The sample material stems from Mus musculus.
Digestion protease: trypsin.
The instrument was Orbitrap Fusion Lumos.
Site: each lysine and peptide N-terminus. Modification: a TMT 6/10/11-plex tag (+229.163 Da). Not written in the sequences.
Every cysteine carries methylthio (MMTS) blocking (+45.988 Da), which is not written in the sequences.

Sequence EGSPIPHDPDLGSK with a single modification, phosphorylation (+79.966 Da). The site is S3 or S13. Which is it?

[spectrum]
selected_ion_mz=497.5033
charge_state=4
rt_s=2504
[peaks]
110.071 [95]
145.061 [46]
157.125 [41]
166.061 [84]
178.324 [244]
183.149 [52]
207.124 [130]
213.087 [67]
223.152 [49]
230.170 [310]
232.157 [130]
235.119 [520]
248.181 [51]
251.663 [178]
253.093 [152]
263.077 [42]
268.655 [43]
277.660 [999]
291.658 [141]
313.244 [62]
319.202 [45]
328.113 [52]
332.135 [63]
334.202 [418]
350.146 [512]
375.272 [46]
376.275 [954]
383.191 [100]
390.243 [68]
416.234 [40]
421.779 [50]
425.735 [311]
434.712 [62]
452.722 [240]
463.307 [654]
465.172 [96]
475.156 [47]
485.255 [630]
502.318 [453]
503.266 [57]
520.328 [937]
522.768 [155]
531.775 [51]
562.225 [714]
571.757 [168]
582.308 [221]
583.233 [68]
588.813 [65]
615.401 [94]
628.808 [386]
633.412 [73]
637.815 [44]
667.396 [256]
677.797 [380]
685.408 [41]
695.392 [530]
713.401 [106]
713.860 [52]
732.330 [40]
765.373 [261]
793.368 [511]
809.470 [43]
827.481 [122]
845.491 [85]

y(2) at 463.307, y(3) at 520.328 and b(5) at 793.368 will fit S3 but will not fit S13. The site of modification is S3; the peptide is EGS(ph)PIPHDPDLGSK.

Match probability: 99%
Annotated peaks: 376.275 (y(1)), 463.307 (y(2)), 232.157 (y(2)^2+), 520.328 (y(3)), 633.412 (y(4)), 845.491 (y(6)), 416.234 (b(2)), 583.233 (b(3)), 793.368 (b(5)), 571.757 (b(8)^2+), 677.797 (b(10)^2+), 223.152 (y(2)-H2O^2+), 502.318 (y(3)-H2O), 251.663 (y(3)-H2O^2+), 615.401 (y(4)-H2O), 827.481 (y(6)-H2O), 588.813 (y(9)-H2O^2+), 485.255 (b(3)-H3PO4), 582.308 (b(4)-H3PO4), 695.392 (b(5)-H3PO4), 522.768 (b(8)-H3PO4^2+), 628.808 (b(10)-H3PO4^2+), 713.860 (b(12)-H3PO4^2+), 765.373 (a(5)), 145.061 (int. GS), 207.124 (int. PH-CO), 213.087 (int. DP), 235.119 (int. PH), 253.093 (int. HD), 328.113 (int. DPD), 350.146 (int. PHD), 383.191 (int. PDLG), 465.172 (int. HDPD), 562.225 (int. PHDPD), 110.071 (immonium H), 230.170 (intact tag)